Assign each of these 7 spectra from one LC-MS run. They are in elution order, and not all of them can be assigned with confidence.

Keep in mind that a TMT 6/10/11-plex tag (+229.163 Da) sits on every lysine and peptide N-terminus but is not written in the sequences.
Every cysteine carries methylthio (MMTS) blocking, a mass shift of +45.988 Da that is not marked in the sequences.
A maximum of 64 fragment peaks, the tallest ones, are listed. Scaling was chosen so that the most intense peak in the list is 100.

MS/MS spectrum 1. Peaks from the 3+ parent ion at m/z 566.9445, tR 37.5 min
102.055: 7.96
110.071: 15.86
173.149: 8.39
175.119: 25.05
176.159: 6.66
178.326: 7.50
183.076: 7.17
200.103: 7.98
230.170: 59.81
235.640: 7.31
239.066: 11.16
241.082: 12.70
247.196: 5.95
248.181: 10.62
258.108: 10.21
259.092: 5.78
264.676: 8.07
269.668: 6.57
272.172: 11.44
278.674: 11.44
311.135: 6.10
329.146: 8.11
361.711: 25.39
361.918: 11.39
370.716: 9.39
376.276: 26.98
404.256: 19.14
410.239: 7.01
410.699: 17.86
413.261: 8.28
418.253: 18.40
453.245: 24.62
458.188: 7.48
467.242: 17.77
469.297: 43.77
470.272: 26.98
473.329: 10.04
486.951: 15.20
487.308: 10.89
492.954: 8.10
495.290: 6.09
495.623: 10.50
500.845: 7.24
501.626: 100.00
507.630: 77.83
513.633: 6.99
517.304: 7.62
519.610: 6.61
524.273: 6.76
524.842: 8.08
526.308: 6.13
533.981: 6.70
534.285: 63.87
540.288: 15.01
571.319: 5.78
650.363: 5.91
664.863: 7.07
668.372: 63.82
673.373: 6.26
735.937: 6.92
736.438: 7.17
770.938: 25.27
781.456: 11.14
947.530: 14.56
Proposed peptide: S(ph)RTPS(ph)LPTPPTR, 50%; else SRT(ph)PS(ph)LPTPPTR, 45%
Localization is not certain.
Marked peaks under the best match:
102.055: 7.96 (none)
110.071: 15.86 (none)
173.149: 8.39 (none)
175.119: 25.05 (y1)
176.159: 6.66 (none)
178.326: 7.50 (none)
183.076: 7.17 (none)
200.103: 7.98 (none)
230.170: 59.81 (intact tag)
235.640: 7.31 (y4++)
239.066: 11.16 (none)
241.082: 12.70 (none)
247.196: 5.95 (none)
248.181: 10.62 (none)
258.108: 10.21 (none)
259.092: 5.78 (none)
264.676: 8.07 (none)
269.668: 6.57 (none)
272.172: 11.44 (none)
278.674: 11.44 (b3-H3PO4++)
311.135: 6.10 (none)
329.146: 8.11 (none)
361.711: 25.39 (none)
361.918: 11.39 (none)
370.716: 9.39 (none)
376.276: 26.98 (none)
404.256: 19.14 (none)
410.239: 7.01 (none)
410.699: 17.86 (b5-H3PO4++)
413.261: 8.28 (none)
418.253: 18.40 (none)
453.245: 24.62 (y4-NH3)
458.188: 7.48 (none)
467.242: 17.77 (b6-H3PO4++)
469.297: 43.77 (none)
470.272: 26.98 (y4)
473.329: 10.04 (none)
486.951: 15.20 (none)
487.308: 10.89 (none)
492.954: 8.10 (none)
495.290: 6.09 (none)
495.623: 10.50 (none)
500.845: 7.24 (none)
501.626: 100.00 (none)
507.630: 77.83 (none)
513.633: 6.99 (none)
517.304: 7.62 (none)
519.610: 6.61 (none)
524.273: 6.76 (none)
524.842: 8.08 (none)
526.308: 6.13 (none)
533.981: 6.70 (none)
534.285: 63.87 (precursor-H3PO4+++)
540.288: 15.01 (none)
571.319: 5.78 (y5)
650.363: 5.91 (y6-H2O)
664.863: 7.07 (none)
668.372: 63.82 (y6)
673.373: 6.26 (none)
735.937: 6.92 (none)
736.438: 7.17 (none)
770.938: 25.27 (none)
781.456: 11.14 (y7)
947.530: 14.56 (y9-H3PO4)

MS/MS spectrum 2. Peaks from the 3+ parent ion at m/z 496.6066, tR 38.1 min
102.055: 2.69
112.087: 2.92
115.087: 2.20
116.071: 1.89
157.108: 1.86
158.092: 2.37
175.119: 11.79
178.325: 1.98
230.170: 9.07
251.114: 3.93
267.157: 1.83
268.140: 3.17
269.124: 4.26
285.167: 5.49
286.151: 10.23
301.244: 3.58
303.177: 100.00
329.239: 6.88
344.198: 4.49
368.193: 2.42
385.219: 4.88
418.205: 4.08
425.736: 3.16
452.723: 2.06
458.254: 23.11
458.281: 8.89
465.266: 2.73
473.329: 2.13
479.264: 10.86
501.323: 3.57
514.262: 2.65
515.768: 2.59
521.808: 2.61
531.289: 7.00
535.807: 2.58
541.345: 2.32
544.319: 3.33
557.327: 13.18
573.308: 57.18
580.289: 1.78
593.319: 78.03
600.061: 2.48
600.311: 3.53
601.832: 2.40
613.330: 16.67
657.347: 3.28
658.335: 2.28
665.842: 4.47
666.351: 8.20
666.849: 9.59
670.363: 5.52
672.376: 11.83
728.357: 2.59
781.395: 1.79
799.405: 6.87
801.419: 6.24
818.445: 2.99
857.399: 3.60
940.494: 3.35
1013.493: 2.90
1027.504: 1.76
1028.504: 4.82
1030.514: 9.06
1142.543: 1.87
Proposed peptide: VEDVERLDQR, 99%
Molecular formula: C59[13C]4H107N18[15N]O22 | Mass error: +2.5 ppm
Marked peaks:
102.055: 2.69 (imm(E))
112.087: 2.92 (imm(R-NH3))
115.087: 2.20 (none)
116.071: 1.89 (none)
157.108: 1.86 (y1-H2O)
158.092: 2.37 (y1-NH3)
175.119: 11.79 (y1)
178.325: 1.98 (none)
230.170: 9.07 (intact tag)
251.114: 3.93 (none)
267.157: 1.83 (none)
268.140: 3.17 (none)
269.124: 4.26 (none)
285.167: 5.49 (y2-H2O)
286.151: 10.23 (y2-NH3)
301.244: 3.58 (a1)
303.177: 100.00 (y2)
329.239: 6.88 (b1)
344.198: 4.49 (y5++)
368.193: 2.42 (none)
385.219: 4.88 (internal VER)
418.205: 4.08 (y3)
425.736: 3.16 (none)
452.723: 2.06 (none)
458.254: 23.11 (y7++)
458.281: 8.89 (b2)
465.266: 2.73 (none)
473.329: 2.13 (none)
479.264: 10.86 (b6++)
501.323: 3.57 (none)
514.262: 2.65 (y4-NH3)
515.768: 2.59 (y8++)
521.808: 2.61 (none)
531.289: 7.00 (y4)
535.807: 2.58 (b7++)
541.345: 2.32 (none)
544.319: 3.33 (none)
557.327: 13.18 (none)
573.308: 57.18 (b3)
580.289: 1.78 (y9++)
593.319: 78.03 (b8++)
600.061: 2.48 (none)
600.311: 3.53 (none)
601.832: 2.40 (none)
613.330: 16.67 (none)
657.347: 3.28 (b9++)
658.335: 2.28 (none)
665.842: 4.47 (none)
666.351: 8.20 (none)
666.849: 9.59 (none)
670.363: 5.52 (y5-NH3)
672.376: 11.83 (b4)
728.357: 2.59 (none)
781.395: 1.79 (none)
799.405: 6.87 (y6-NH3)
801.419: 6.24 (b5)
818.445: 2.99 (none)
857.399: 3.60 (none)
940.494: 3.35 (b6-NH3)
1013.493: 2.90 (y8-NH3)
1027.504: 1.76 (none)
1028.504: 4.82 (none)
1030.514: 9.06 (none)
1142.543: 1.87 (y9-NH3)

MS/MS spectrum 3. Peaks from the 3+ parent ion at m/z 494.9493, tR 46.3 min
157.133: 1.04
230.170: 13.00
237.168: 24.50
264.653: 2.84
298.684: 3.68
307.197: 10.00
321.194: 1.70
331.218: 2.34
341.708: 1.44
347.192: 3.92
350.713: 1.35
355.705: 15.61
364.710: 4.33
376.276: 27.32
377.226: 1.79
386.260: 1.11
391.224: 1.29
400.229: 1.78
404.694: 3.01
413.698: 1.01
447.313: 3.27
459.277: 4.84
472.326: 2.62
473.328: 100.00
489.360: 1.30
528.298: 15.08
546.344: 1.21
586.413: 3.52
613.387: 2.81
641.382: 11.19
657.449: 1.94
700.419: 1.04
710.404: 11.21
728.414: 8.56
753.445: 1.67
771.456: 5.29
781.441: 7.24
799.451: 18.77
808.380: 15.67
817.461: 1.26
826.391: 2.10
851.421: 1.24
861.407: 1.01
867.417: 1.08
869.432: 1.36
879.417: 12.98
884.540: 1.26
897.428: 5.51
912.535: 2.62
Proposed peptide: TQS(ph)LSALPK, 99%
Molecular formula: C57[13C]8H114N13[15N]2O21P | Mass error: +0.0 ppm
Marked peaks:
157.133: 1.04 (none)
230.170: 13.00 (intact tag)
237.168: 24.50 (y2++)
264.653: 2.84 (none)
298.684: 3.68 (none)
307.197: 10.00 (none)
321.194: 1.70 (none)
331.218: 2.34 (b1)
341.708: 1.44 (none)
347.192: 3.92 (none)
350.713: 1.35 (none)
355.705: 15.61 (none)
364.710: 4.33 (none)
376.276: 27.32 (y1)
377.226: 1.79 (none)
386.260: 1.11 (none)
391.224: 1.29 (none)
400.229: 1.78 (none)
404.694: 3.01 (none)
413.698: 1.01 (none)
447.313: 3.27 (none)
459.277: 4.84 (b2)
472.326: 2.62 (none)
473.328: 100.00 (y2)
489.360: 1.30 (none)
528.298: 15.08 (b3-H3PO4)
546.344: 1.21 (none)
586.413: 3.52 (y3)
613.387: 2.81 (none)
641.382: 11.19 (b4-H3PO4)
657.449: 1.94 (y4)
700.419: 1.04 (none)
710.404: 11.21 (none)
728.414: 8.56 (b5-H3PO4)
753.445: 1.67 (none)
771.456: 5.29 (none)
781.441: 7.24 (none)
799.451: 18.77 (b6-H3PO4)
808.380: 15.67 (b5-H2O)
817.461: 1.26 (none)
826.391: 2.10 (b5)
851.421: 1.24 (none)
861.407: 1.01 (none)
867.417: 1.08 (none)
869.432: 1.36 (a6)
879.417: 12.98 (b6-H2O)
884.540: 1.26 (none)
897.428: 5.51 (b6)
912.535: 2.62 (b7-H3PO4)

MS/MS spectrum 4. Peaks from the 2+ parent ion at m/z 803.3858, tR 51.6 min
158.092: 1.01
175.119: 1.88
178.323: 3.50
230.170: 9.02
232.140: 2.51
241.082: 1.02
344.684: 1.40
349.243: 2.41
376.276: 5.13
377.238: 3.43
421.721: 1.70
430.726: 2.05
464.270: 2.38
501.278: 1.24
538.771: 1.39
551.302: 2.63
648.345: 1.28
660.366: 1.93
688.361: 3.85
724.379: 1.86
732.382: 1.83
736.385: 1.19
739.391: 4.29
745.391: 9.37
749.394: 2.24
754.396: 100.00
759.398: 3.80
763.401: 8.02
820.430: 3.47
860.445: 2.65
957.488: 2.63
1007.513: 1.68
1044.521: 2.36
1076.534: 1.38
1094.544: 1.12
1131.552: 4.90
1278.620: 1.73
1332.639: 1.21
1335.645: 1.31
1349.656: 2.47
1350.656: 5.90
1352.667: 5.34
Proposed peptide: FSSHATFS(ph)LSGR, 55%; else FSSHATFSLS(ph)GR, 45%
Localization is not certain.
Marked peaks under the best match:
158.092: 1.01 (y1-NH3)
175.119: 1.88 (y1)
178.323: 3.50 (none)
230.170: 9.02 (intact tag)
232.140: 2.51 (y2)
241.082: 1.02 (none)
344.684: 1.40 (none)
349.243: 2.41 (a1)
376.276: 5.13 (none)
377.238: 3.43 (b1)
421.721: 1.70 (b6-H2O++)
430.726: 2.05 (b6++)
464.270: 2.38 (b2)
501.278: 1.24 (y5-H3PO4)
538.771: 1.39 (b8-H3PO4++)
551.302: 2.63 (b3)
648.345: 1.28 (y6-H3PO4)
660.366: 1.93 (a4)
688.361: 3.85 (b4)
724.379: 1.86 (none)
732.382: 1.83 (none)
736.385: 1.19 (none)
739.391: 4.29 (none)
745.391: 9.37 (none)
749.394: 2.24 (y7-H3PO4)
754.396: 100.00 (precursor-H3PO4++)
759.398: 3.80 (b5)
763.401: 8.02 (none)
820.430: 3.47 (y8-H3PO4)
860.445: 2.65 (b6)
957.488: 2.63 (y9-H3PO4)
1007.513: 1.68 (b7)
1044.521: 2.36 (y10-H3PO4)
1076.534: 1.38 (b8-H3PO4)
1094.544: 1.12 (none)
1131.552: 4.90 (y11-H3PO4)
1278.620: 1.73 (none)
1332.639: 1.21 (none)
1335.645: 1.31 (none)
1349.656: 2.47 (none)
1350.656: 5.90 (none)
1352.667: 5.34 (none)

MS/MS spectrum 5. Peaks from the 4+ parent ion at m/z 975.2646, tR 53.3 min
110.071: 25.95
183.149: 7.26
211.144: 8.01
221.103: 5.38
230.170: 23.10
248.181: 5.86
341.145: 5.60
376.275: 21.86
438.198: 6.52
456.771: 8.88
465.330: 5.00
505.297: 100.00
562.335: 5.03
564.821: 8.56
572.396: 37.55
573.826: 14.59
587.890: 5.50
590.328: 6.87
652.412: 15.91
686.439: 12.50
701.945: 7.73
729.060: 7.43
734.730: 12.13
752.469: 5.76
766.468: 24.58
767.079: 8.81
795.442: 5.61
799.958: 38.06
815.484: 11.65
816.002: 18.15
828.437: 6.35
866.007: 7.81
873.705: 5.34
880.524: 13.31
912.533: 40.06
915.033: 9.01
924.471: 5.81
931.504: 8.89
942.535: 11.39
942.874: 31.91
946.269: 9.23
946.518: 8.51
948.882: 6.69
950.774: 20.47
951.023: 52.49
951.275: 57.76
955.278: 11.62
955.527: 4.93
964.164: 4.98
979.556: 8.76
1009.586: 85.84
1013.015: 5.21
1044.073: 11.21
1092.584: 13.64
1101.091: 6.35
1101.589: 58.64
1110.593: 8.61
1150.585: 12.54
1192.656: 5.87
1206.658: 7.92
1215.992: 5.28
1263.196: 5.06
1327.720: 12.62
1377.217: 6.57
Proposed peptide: KKTEEVEVES(ph)EEDPILEHPPENPVK, 90%
Molecular formula: C158[13C]16H282N35[15N]4O58P | Mass error: -4.6 ppm
Marked peaks:
110.071: 25.95 (imm(H))
183.149: 7.26 (internal PI-CO)
211.144: 8.01 (internal PI)
221.103: 5.38 (none)
230.170: 23.10 (intact tag)
248.181: 5.86 (none)
341.145: 5.60 (internal PEN)
376.275: 21.86 (y1)
438.198: 6.52 (internal PPEN)
456.771: 8.88 (y6++)
465.330: 5.00 (none)
505.297: 100.00 (y7++)
562.335: 5.03 (none)
564.821: 8.56 (y8-H2O++)
572.396: 37.55 (y3)
573.826: 14.59 (y8++)
587.890: 5.50 (b4++)
590.328: 6.87 (internal PILEH)
652.412: 15.91 (b5++)
686.439: 12.50 (y4)
701.945: 7.73 (b6++)
729.060: 7.43 (none)
734.730: 12.13 (none)
752.469: 5.76 (none)
766.468: 24.58 (b7++)
767.079: 8.81 (none)
795.442: 5.61 (none)
799.958: 38.06 (y12++)
815.484: 11.65 (y5)
816.002: 18.15 (b8++)
828.437: 6.35 (none)
866.007: 7.81 (none)
873.705: 5.34 (none)
880.524: 13.31 (b9++)
912.533: 40.06 (y6)
915.033: 9.01 (b10-H3PO4++)
924.471: 5.81 (none)
931.504: 8.89 (none)
942.535: 11.39 (none)
942.874: 31.91 (none)
946.269: 9.23 (none)
946.518: 8.51 (none)
948.882: 6.69 (none)
950.774: 20.47 (precursor-H3PO4++++)
951.023: 52.49 (precursor-H3PO4++++ M+1)
951.275: 57.76 (precursor-H3PO4++++ M+2)
955.278: 11.62 (none)
955.527: 4.93 (none)
964.164: 4.98 (none)
979.556: 8.76 (b11-H3PO4++)
1009.586: 85.84 (y7)
1013.015: 5.21 (none)
1044.073: 11.21 (b12-H3PO4++)
1092.584: 13.64 (none)
1101.091: 6.35 (none)
1101.589: 58.64 (b13-H3PO4++)
1110.593: 8.61 (none)
1150.585: 12.54 (b13++)
1192.656: 5.87 (none)
1206.658: 7.92 (b15-H3PO4++)
1215.992: 5.28 (none)
1263.196: 5.06 (b16-H3PO4++)
1327.720: 12.62 (b17-H3PO4++)
1377.217: 6.57 (none)

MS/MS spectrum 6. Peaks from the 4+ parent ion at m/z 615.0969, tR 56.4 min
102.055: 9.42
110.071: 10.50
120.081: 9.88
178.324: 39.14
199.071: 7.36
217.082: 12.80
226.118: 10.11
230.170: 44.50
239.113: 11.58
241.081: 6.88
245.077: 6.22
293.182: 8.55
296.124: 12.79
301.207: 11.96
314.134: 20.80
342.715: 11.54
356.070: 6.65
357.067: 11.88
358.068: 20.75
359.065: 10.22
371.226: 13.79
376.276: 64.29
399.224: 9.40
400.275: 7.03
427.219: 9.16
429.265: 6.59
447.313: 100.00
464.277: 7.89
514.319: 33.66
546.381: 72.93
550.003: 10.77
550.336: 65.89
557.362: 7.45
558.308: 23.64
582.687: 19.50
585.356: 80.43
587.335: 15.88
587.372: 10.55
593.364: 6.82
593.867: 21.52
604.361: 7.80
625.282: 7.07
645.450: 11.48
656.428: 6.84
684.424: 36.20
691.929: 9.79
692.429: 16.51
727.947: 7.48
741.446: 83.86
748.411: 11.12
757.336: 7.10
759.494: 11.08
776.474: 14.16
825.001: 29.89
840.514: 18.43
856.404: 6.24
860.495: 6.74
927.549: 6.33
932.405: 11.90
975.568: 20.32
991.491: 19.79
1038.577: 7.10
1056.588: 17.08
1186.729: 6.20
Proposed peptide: AVNAVGVSEPSEISENVVAK, 99%
Molecular formula: C101[13C]8H183N25[15N]2O36 | Mass error: +2.3 ppm
Marked peaks:
102.055: 9.42 (imm(E))
110.071: 10.50 (none)
120.081: 9.88 (none)
178.324: 39.14 (none)
199.071: 7.36 (internal SE-H2O)
217.082: 12.80 (internal SE)
226.118: 10.11 (none)
230.170: 44.50 (intact tag)
239.113: 11.58 (none)
241.081: 6.88 (none)
245.077: 6.22 (none)
293.182: 8.55 (none)
296.124: 12.79 (internal SEP-H2O)
301.207: 11.96 (b1)
314.134: 20.80 (internal SEP)
342.715: 11.54 (none)
356.070: 6.65 (none)
357.067: 11.88 (none)
358.068: 20.75 (none)
359.065: 10.22 (none)
371.226: 13.79 (none)
376.276: 64.29 (y1)
399.224: 9.40 (none)
400.275: 7.03 (b2)
427.219: 9.16 (internal PSEI)
429.265: 6.59 (none)
447.313: 100.00 (y2)
464.277: 7.89 (none)
514.319: 33.66 (b3)
546.381: 72.93 (y3)
550.003: 10.77 (none)
550.336: 65.89 (none)
557.362: 7.45 (a4)
558.308: 23.64 (none)
582.687: 19.50 (none)
585.356: 80.43 (b4)
587.335: 15.88 (none)
587.372: 10.55 (none)
593.364: 6.82 (none)
593.867: 21.52 (none)
604.361: 7.80 (none)
625.282: 7.07 (none)
645.450: 11.48 (y4)
656.428: 6.84 (a5)
684.424: 36.20 (b5)
691.929: 9.79 (none)
692.429: 16.51 (none)
727.947: 7.48 (none)
741.446: 83.86 (b6)
748.411: 11.12 (none)
757.336: 7.10 (none)
759.494: 11.08 (y5)
776.474: 14.16 (none)
825.001: 29.89 (none)
840.514: 18.43 (b7)
856.404: 6.24 (none)
860.495: 6.74 (none)
927.549: 6.33 (b8)
932.405: 11.90 (none)
975.568: 20.32 (y7)
991.491: 19.79 (none)
1038.577: 7.10 (b9-H2O)
1056.588: 17.08 (b9)
1186.729: 6.20 (none)

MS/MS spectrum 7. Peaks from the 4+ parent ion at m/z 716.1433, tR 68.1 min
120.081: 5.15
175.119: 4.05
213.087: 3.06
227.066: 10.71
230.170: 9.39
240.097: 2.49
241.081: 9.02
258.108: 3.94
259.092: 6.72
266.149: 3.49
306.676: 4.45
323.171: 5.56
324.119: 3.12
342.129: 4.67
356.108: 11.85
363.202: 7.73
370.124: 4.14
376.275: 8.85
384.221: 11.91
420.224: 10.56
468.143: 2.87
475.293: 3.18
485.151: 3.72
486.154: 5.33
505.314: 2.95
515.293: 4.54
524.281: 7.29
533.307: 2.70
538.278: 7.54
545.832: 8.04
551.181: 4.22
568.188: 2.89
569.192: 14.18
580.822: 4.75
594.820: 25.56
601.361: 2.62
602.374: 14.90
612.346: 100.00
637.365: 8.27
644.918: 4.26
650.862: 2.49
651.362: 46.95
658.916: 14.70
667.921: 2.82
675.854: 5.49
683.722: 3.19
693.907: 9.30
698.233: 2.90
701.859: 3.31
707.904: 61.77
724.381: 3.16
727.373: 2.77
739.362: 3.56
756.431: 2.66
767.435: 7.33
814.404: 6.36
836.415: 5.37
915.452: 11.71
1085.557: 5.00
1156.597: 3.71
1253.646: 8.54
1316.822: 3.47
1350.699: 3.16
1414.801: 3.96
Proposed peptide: SRQPS(ph)PLLLLPPPAGLTSDPGPSVR, 98%
Molecular formula: C122[13C]4H211N33[15N]O39P | Mass error: +0.9 ppm
Marked peaks:
120.081: 5.15 (none)
175.119: 4.05 (y1)
213.087: 3.06 (internal DP)
227.066: 10.71 (none)
230.170: 9.39 (intact tag)
240.097: 2.49 (none)
241.081: 9.02 (none)
258.108: 3.94 (none)
259.092: 6.72 (none)
266.149: 3.49 (internal PPA)
306.676: 4.45 (y6++)
323.171: 5.56 (internal PPAG)
324.119: 3.12 (none)
342.129: 4.67 (none)
356.108: 11.85 (none)
363.202: 7.73 (internal PPPA)
370.124: 4.14 (none)
376.275: 8.85 (none)
384.221: 11.91 (b5-H3PO4++)
420.224: 10.56 (internal PPPAG)
468.143: 2.87 (none)
475.293: 3.18 (none)
485.151: 3.72 (none)
486.154: 5.33 (none)
505.314: 2.95 (none)
515.293: 4.54 (y5)
524.281: 7.29 (none)
533.307: 2.70 (internal PPPAGL)
538.278: 7.54 (b7++)
545.832: 8.04 (b8-H3PO4++)
551.181: 4.22 (none)
568.188: 2.89 (none)
569.192: 14.18 (none)
580.822: 4.75 (none)
594.820: 25.56 (b8++)
601.361: 2.62 (b3)
602.374: 14.90 (b9-H3PO4++)
612.346: 100.00 (y6)
637.365: 8.27 (none)
644.918: 4.26 (none)
650.862: 2.49 (none)
651.362: 46.95 (b9++)
658.916: 14.70 (b10-H3PO4++)
667.921: 2.82 (none)
675.854: 5.49 (y14++)
683.722: 3.19 (none)
693.907: 9.30 (none)
698.233: 2.90 (none)
701.859: 3.31 (none)
707.904: 61.77 (b10++)
724.381: 3.16 (y15++)
727.373: 2.77 (y7)
739.362: 3.56 (none)
756.431: 2.66 (b11++)
767.435: 7.33 (b5-H3PO4)
814.404: 6.36 (y8)
836.415: 5.37 (none)
915.452: 11.71 (y9)
1085.557: 5.00 (y11)
1156.597: 3.71 (y12)
1253.646: 8.54 (y13)
1316.822: 3.47 (b10-H3PO4)
1350.699: 3.16 (y14)
1414.801: 3.96 (b10)

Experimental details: This one is from Mus musculus. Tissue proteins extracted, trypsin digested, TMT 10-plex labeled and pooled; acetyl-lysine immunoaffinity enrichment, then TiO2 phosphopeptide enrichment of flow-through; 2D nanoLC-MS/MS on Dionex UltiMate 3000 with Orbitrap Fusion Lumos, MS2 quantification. Recorded for this sample: strain: C57BL/6J; material: quadriceps muscle; extract: TiO2 phosphopeptide enrichment (acetyl-lysine flow-through); sex: male; mixed groups: young, aged, aged + Corylin, pooled reference. For digestion, trypsin was used. Instrument: Orbitrap Fusion Lumos.